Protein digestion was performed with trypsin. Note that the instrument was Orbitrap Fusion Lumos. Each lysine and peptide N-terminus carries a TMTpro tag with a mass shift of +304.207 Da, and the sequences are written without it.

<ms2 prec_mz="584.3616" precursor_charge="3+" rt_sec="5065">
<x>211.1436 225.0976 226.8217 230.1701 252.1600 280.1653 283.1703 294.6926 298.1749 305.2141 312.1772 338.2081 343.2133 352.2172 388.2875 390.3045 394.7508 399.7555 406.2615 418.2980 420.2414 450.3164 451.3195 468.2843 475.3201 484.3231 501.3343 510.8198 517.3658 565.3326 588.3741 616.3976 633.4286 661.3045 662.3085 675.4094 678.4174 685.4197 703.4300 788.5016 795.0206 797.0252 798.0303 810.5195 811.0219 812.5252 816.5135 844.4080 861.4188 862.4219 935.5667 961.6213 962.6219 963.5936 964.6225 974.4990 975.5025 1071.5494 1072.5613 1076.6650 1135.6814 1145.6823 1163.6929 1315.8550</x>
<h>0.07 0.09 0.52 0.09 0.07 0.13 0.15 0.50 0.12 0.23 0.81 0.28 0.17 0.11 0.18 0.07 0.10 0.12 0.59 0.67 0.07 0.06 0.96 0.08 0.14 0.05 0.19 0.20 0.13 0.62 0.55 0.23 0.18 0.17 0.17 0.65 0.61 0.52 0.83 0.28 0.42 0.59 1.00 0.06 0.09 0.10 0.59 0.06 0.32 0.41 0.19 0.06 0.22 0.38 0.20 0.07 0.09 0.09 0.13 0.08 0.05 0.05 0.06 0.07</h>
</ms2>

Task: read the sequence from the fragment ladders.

A precursor at m/z 584.3616 with charge 3+ means a neutral mass of 1750.063 Da.

The y ions, taken from the C-terminus, build up from water plus a proton (19.018):
y1 451.3195: +432.3017 = K(+304.21)
y2 588.3741: +137.0546 = H
y3 675.4094: +87.0353 = S
y5 935.5667: +260.1573 = a gap consistent with F + L/I
y7 1135.6814: +200.1147 = a gap consistent with L/I + S, or T + V
Interval from the last y ion to the full peptide (MH+): 615.39 = an unresolved gap

Here is the b series, read from the N-terminus and starting from a proton (1.007):
b1 406.2615: +405.2542 = T with the terminal +304.21
b3 616.3976: +210.1361 = a gap consistent with L/I + P
b4 703.4300: +87.0324 = S
b5 816.5135: +113.0835 = L/I
b7 1076.6650: +260.1515 = a gap consistent with F + L/I
b8 1163.6929: +87.0279 = S
Mass difference, last b ion to MH+ minus H2O: 569.37 = a gap consistent with H + K(+304.21)

So far the sequence reads T[210.1361]SL[260.1515]SHK, with masses in place of the unread parts. L is written for L/I.

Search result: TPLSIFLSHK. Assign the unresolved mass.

PL weighs 210.137, for the gap of 210.1361.
FL weighs 260.152, for the gap of 260.1515.
Peptide mass: 1750.064 Da (calculated).

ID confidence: 99%
Ions assigned: int. PL at 211.14; int. SH at 225.10; int. PLS-H2O at 280.17; y2++ at 294.69; int. PLS at 298.17; whole tag at 305.21; y3++ at 338.21; y4++ at 394.75; b1 at 406.26; y1 at 451.32; y5++ at 468.28; a2 at 475.32; y2 at 588.37; b3 at 616.40; y3 at 675.41; b4-H2O at 685.42; b4 at 703.43; b5 at 816.51; y5 at 935.57; b7 at 1076.67; y7 at 1135.68; b8-H2O at 1145.68; b8 at 1163.69